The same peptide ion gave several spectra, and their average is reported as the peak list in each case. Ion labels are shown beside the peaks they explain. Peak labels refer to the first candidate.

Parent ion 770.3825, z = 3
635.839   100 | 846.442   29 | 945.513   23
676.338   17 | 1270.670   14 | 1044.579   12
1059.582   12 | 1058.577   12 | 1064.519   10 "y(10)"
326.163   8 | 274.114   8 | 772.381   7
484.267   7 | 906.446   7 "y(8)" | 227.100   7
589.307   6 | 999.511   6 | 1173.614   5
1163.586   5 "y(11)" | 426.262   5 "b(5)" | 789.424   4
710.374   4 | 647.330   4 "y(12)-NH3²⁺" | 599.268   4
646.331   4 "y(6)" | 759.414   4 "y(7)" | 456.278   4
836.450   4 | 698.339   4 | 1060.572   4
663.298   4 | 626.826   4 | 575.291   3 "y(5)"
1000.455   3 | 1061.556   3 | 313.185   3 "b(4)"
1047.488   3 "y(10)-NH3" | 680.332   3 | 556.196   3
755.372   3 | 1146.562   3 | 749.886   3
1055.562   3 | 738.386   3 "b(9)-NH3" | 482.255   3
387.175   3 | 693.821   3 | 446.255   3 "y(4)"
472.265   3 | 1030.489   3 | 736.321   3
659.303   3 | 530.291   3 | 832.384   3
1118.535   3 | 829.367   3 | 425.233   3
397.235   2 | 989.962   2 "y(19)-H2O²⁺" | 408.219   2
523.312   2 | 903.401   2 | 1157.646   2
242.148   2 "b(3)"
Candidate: AVAAISAGNDEFVGTM(ox)IAEAIDK (99%)
Theoretical neutral mass: 2308.1257 Da
Cleavages seen: 10 of 22
Order not fixed by the main ion series: A1-A3, S6-F12, G14-T15, A20-K23

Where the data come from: Organism: Zea mays. Which fragmentation method? CID.